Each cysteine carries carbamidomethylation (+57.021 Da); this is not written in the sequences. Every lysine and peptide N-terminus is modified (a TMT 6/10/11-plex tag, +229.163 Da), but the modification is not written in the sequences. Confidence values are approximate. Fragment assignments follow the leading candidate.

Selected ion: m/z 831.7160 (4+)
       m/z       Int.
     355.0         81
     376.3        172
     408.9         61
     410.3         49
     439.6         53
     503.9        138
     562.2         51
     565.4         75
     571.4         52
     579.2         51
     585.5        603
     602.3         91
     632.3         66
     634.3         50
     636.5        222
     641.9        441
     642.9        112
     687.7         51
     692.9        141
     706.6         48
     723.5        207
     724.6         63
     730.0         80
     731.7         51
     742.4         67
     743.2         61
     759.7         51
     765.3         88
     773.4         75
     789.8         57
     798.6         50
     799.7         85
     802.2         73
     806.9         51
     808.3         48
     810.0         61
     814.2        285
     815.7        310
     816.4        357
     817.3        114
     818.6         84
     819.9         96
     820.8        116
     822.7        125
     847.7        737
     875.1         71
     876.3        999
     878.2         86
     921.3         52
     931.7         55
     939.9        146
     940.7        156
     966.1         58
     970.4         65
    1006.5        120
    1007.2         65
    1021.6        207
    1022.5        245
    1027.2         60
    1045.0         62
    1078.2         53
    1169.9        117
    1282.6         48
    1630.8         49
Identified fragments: 503.9 b6++, 565.4 y12+++, 585.5 b7++, 602.3 b3, 636.5 y8++, 641.9 b8++, 692.9 y9++, 723.5 b9++, 765.3 b4, 806.9 b11-H2O++, 815.7 b11++, 847.7 y12++, 876.3 y13++, 921.3 b13++, 939.9 y14++, 970.4 b14++, 1006.5 b6, 1021.6 y15++, 1027.2 b15++, 1078.2 y16++, 1282.6 b8, 1630.8 b11
Plausible peptides: {"FPQYLQYLYQGPIVLNPWDQVKR": "very high, 99%"}
Mods: only the fixed ones; Calculated monoisotopic mass: 3322.8272 Da; Precursor error: +2.3 ppm; Protein match: Alpha-S2-casein (CSN1S2, P02663); Position in protein: 107-129; Taxon: Bos taurus

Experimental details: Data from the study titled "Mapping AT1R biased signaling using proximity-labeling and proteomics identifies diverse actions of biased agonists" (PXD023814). Sample organism: Homo sapiens. Recorded for this sample: material: cells (streptavidin-enriched proximity-labeled proteins); genotype: doxycycline-inducible AT1R-APEX overexpression; extract: biotin-streptavidin enrichment; method: TMT multiplexed labeling, Orbitrap. The peptides come from proteins digested with trypsin. Fragment ions were generated by CID. Low-resolution MS/MS; allow 0.5 m/z on fragment masses.